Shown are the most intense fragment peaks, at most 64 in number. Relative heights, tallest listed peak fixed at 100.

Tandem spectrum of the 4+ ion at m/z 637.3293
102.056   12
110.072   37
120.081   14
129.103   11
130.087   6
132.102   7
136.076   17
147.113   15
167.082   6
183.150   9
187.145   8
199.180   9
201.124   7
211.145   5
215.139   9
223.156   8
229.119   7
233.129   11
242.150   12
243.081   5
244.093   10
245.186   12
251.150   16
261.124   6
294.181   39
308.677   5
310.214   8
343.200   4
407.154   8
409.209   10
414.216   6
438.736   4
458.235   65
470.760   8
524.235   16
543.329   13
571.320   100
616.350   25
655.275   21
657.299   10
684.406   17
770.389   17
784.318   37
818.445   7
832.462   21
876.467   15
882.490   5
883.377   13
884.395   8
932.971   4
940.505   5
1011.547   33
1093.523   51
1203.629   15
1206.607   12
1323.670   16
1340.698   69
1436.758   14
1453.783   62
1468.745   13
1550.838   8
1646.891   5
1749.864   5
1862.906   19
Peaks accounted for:
102.056  imm. E
110.072  imm. H
120.081  imm. F
129.103  y(1)-H2O
130.087  y(1)-NH3
136.076  imm. Y
147.113  y(1)
183.150  int LP-CO
201.124  int VE-CO
211.145  int LP
223.156  int LH-CO
229.119  int VE
244.093  int NE
251.150  int LH
294.181  y(2)
310.214  int PIV
407.154  int NEY
409.209  y(3)
414.216  int YLH
458.235  b(4)
524.235  y(4)
543.329  a(5)
571.320  b(5)
655.275  y(5)
684.406  b(6)
784.318  y(6)
832.462  b(14)^2+
1093.523  y(9)
1203.629  b(10)
1206.607  y(10)
1323.670  b(11)-NH3
1340.698  b(11)
1436.758  b(12)-NH3
1453.783  b(12)
1550.838  b(13)
1646.891  b(14)-NH3
1862.906  y(15)
Best candidate: RTAEIINEYLHLPIVEMDDFK (confident, 99%)
PTMs: none
Theoretical neutral mass: 2545.2887 Da
Precursor error: -0.2 ppm
Bonds covered: 14 of 20
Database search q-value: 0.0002
Stretches of unproven order: R1-E4, N7-L10

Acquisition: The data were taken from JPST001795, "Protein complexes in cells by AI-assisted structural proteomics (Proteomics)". This sample is of Bacillus subtilis subsp. subtilis str. 168 origin. Recorded for this sample: strain: 168. The digestion used trypsin. The measurements were made on Q Exactive.